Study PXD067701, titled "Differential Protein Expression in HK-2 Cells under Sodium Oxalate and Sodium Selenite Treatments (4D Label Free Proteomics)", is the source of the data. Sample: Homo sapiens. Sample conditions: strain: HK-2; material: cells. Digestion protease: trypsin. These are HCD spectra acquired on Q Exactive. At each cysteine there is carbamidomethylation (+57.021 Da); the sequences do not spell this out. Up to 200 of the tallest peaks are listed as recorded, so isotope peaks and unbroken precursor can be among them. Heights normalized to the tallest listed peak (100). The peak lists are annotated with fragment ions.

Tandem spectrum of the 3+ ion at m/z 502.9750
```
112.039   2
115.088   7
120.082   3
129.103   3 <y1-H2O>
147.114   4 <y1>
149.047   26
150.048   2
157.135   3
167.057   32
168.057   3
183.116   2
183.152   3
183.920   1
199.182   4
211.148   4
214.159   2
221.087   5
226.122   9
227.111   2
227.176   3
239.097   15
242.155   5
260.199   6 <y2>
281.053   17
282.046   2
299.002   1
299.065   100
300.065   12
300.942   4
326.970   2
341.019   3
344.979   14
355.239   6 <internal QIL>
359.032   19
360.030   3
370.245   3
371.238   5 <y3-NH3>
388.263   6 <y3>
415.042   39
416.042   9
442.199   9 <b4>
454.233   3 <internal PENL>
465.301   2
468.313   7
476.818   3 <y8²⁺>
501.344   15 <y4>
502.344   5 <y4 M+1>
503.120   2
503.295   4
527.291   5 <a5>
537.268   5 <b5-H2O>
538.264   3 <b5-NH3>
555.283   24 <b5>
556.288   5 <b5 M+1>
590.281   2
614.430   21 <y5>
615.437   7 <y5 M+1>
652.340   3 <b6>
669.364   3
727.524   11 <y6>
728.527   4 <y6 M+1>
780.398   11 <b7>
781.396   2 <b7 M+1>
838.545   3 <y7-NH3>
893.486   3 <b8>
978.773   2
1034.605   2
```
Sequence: TPENLPQILLQLK
Confidence in the match: 0.99
Formula: C69H119N17O20; Mass error: +14.2 ppm; Matched intensity: 31%; Bond coverage: 9 of 12; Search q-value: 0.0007; Protein match: Matrin-3 (MATR3, P43243); Species: Homo sapiens; Peptide ends: one end was not made by the enzyme; Order taken from the database: T1-N4